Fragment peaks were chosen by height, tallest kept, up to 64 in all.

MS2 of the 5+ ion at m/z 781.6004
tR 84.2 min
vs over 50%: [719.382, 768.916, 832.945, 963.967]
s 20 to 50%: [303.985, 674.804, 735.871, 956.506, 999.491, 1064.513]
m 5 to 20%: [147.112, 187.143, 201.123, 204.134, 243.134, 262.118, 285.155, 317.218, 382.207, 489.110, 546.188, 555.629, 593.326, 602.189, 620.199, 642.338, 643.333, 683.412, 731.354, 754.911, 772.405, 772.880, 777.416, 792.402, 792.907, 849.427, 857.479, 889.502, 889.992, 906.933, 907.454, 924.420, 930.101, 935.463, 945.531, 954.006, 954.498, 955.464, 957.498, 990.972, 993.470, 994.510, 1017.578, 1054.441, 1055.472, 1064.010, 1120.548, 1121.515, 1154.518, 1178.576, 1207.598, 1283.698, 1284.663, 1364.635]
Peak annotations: 147.112 -> y1; 204.134 -> y2; 317.218 -> y3; 857.479 -> y8; 643.333 -> y11(2+); 735.871 -> y13(2+); 792.402 -> y14(2+); 849.427 -> y15(2+); 906.933 -> y16(2+); 935.463 -> y17(2+); 963.967 -> y18(2+); 999.491 -> y19(2+); 1064.010 -> y20(2+); 1120.548 -> y21(2+); 1283.698 -> b11; 642.338 -> b11(2+); 719.382 -> b13(2+); 768.916 -> b14(2+); 832.945 -> b15(2+); 555.629 -> b15(3+); 889.502 -> b16(2+); 593.326 -> b16(3+); 954.006 -> b17(2+); 955.464 -> y18-NH3(2+); 990.972 -> y19-NH3(2+); 243.134 -> LE internal; 285.155 -> GVQ internal; 382.207 -> PGVQ internal; 792.907 -> y14(2+) 13C; 1064.513 -> y20(2+) 13C
Matches:
#1 VSMKPEFLHLTPGVQLEAGGDNLGQQYHSPQEVIGK (0.90)
Bonds covered: 17 of 35
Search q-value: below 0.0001
From protein: Uridine 5'-monophosphate synthase (UMPS, P31754)
Taxon: Bos taurus
Observed mass: 3902.966 Da
Order not fixed by the main ion series: V1-T11, P12-G13, G24-Q25, Q26-H28, S29-V33

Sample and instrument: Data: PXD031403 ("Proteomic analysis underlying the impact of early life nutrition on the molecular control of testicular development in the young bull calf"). Sample origin: Bos taurus. The digest was prepared with trypsin. Setup: Q Exactive, HCD.